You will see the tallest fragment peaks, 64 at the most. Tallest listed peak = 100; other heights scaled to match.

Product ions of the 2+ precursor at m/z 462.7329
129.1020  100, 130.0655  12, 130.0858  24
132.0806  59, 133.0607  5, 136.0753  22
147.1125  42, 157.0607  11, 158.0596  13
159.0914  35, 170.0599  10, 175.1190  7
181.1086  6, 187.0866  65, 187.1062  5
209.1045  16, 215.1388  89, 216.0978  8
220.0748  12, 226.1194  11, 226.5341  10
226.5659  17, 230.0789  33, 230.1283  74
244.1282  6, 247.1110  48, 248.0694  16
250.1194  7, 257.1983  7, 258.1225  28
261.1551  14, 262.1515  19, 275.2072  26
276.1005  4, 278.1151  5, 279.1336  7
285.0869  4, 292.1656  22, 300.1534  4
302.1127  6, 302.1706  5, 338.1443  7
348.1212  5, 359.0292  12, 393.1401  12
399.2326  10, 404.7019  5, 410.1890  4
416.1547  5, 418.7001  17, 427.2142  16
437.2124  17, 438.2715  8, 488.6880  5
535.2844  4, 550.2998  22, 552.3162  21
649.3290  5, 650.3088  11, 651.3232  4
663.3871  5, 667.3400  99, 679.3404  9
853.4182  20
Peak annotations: y1+ +K 147.1125, y2+ +K 275.2072, y3+ +Y 438.2715, y4+ +N 552.3162, y5+ +D 667.3400, y6+ +W 853.4182, y6++ 427.2142, b2+ +AW 258.1225, y1-H2O+ 129.1020, y1-NH3+ 130.0858, y2-H2O+ 257.1983, y4-NH3+ 535.2844, y5-H2O+ 649.3290, y5-NH3+ 650.3088, y6-NH3++ 418.7001, a2+ 230.1283, int(DNY) 393.1401, int(WDN) 416.1547, imm. Y 136.0753, imm. W 159.0914
Best candidate: AWDNYKK - almost certain, 99%
Elemental formula: C43H61N11O12 | Theoretical neutral mass: 923.4501 Da | Bond coverage: 6 of 6 | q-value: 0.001 | Organism: Fervidobacterium pennivorans | Neutral mass: 923.451 Da | Residues the ladder does not order: none

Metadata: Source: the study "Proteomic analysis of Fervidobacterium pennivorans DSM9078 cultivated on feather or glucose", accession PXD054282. Organism: Fervidobacterium pennivorans DSM 9078. The sample: strain: DSM 9078; genome: CP003260. Protein cleavage by trypsin. Instrument for these spectra: Orbitrap Exploris 480.